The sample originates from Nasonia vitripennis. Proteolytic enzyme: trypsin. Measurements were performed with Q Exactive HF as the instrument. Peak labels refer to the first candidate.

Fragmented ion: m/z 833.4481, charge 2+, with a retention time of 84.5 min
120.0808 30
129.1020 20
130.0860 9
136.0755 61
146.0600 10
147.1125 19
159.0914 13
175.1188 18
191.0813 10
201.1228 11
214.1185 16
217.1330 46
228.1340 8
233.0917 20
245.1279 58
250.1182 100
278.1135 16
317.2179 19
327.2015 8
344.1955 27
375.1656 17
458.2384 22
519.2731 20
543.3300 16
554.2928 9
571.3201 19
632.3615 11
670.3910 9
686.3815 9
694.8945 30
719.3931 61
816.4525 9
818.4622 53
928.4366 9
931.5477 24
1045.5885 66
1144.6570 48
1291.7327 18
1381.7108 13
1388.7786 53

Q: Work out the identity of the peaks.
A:
y1 +K 147.1125
y3 +GL 317.2179
y5 +SD 519.2731
y6 +L 632.3615
y7 +S 719.3931
y8 +V 818.4622
y9 +L 931.5477
y10 +N 1045.5885
y11 +V 1144.6570
y12 +F 1291.7327
y13 +P 1388.7786
y13++ 694.8945
b2 +NY 278.1135
b3 +P 375.1656
y1-H2O 129.1020
y1-NH3 130.0860
y13-NH3++ 686.3815
a2 250.1182
internal SL 201.1228
internal VN 214.1185
internal PF-CO 217.1330
internal NL 228.1340
internal PF 245.1279
internal VNL 327.2015
internal PFV 344.1955
internal PFVN 458.2384
internal PFVNL 571.3201
internal PFVNLV 670.3910
immonium F 120.0808
immonium Y 136.0755

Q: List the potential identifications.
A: NYPFVNLVSLSDGLK - near certain, 99%

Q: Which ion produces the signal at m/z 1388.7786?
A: It is y13 at m/z 1388.7786: the last 13 residues (PFVNLVSLSDGLK), charge 1+.

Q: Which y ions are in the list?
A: y1, y3, y5, y6, y7, y8, y9, y10, y11, y12 and y13.

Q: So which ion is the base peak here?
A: Ion: a2. m/z: 250.1182. Corresponds to the first 2 residues (NY), charge 1+, minus CO.

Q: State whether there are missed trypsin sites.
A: No missed sites.